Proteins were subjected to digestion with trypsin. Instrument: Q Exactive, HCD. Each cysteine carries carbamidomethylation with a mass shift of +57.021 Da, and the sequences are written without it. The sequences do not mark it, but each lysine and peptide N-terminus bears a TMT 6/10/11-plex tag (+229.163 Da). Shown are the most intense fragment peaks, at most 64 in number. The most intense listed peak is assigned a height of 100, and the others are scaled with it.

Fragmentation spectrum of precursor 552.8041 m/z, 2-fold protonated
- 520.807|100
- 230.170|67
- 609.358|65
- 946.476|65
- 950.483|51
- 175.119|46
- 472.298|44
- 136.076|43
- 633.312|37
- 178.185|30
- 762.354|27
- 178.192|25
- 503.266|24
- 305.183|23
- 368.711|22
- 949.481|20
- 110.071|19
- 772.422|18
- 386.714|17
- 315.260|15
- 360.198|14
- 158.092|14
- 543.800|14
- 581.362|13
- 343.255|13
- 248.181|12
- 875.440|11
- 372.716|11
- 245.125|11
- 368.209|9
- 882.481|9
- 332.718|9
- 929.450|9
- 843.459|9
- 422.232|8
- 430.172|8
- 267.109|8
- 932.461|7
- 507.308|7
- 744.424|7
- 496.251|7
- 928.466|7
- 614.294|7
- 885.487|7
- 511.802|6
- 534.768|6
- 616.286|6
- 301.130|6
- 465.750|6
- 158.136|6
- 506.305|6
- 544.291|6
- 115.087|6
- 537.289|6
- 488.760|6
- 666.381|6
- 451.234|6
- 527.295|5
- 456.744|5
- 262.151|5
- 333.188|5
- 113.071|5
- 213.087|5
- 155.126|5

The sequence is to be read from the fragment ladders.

Precursor m/z 552.8041, charge 2+, neutral mass 1103.594 Da.

Stepping through the y ions from the C-terminus, beginning from water plus a proton (19.018):
y1 175.119: +156.101 = R
y2 262.151: +87.032 = S
y3 333.188: +71.037 = A
y4 496.251: +163.063 = Y
y5 633.312: +137.061 = H
y6 762.354: +129.042 = E
Mass difference, last y ion to MH+: 342.25 = L/I with the terminal +229.16

From the N-terminus, the b series, with one proton (1.007) as its origin:
b1 343.255: +342.248 = L/I with the terminal +229.16
b2 472.298: +129.043 = E
b3 609.358: +137.060 = H
b4 772.422: +163.064 = Y
b5 843.459: +71.037 = A
Going from the last b ion to the whole peptide (MH+ minus water): 243.13 = maybe R + S; order not shown

Peptide: IEHYASR | calculated mass: 1103.593 Da. Caveat: nothing in these steps tells L from I.

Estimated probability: 0.99
Ion assignments: 230.170 -> cleaved tag; 609.358 -> b3; 175.119 -> y1; 472.298 -> b2; 136.076 -> Imm-Y; 633.312 -> y5; 762.354 -> y6; 110.071 -> Imm-H; 772.422 -> b4; 386.714 -> b4^2+; 315.260 -> a1; 158.092 -> y1-NH3; 543.800 -> precursor-H2O^2+; 581.362 -> a3; 343.255 -> b1; 245.125 -> y2-NH3; 843.459 -> b5; 422.232 -> b5^2+; 430.172 -> EHY internal; 267.109 -> EH internal; 744.424 -> a4; 496.251 -> y4; 616.286 -> y5-NH3; 301.130 -> HY internal; 465.750 -> b6^2+; 544.291 -> precursor-NH3^2+; 456.744 -> b6-H2O^2+; 262.151 -> y2; 333.188 -> y3